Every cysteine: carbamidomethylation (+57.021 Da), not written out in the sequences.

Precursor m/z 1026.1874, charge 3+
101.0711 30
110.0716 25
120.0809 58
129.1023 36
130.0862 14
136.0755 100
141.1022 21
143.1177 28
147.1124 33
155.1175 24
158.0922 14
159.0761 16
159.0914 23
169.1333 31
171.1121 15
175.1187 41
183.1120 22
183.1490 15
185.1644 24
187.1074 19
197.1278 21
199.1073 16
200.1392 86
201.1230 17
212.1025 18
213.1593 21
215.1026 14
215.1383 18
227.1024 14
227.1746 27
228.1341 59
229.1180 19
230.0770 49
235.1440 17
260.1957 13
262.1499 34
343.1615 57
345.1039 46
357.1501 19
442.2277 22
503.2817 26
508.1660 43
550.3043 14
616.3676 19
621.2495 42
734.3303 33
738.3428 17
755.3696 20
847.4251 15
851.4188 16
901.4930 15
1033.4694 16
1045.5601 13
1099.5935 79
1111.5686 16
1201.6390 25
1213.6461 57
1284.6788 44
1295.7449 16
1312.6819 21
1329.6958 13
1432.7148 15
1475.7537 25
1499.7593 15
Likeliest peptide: NDDYLILDAVNNQIYVNPTADVIDQLK
Estimated confidence: 0.60
Lower-ranked matches: NDDYLILDAVNNKIYVNPTADVIDQLK (confidence 0.40)
Measured neutral mass: 3075.540 Da
Interpreted peaks (top candidate): 136.0755 = imm(Y), 1099.5935 = y10, 1213.6461 = y11, 230.0770 = b2, 345.1039 = b3, 508.1660 = b4, 621.2495 = b5, 129.1023 = y1-H2O, 734.3303 = b6, 147.1124 = y1, 101.0711 = imm(Q), 503.2817 = y4, 1475.7537 = y13, 357.1501 = int. NNQ, 616.3676 = y5, 1033.4694 = b9, 901.4930 = y8, 847.4251 = b7, 130.0862 = y1-NH3, 550.3043 = y10²⁺, 260.1957 = y2

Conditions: The peptides result from digestion with trypsin. Which instrument and fragmentation? Q Exactive HF and HCD.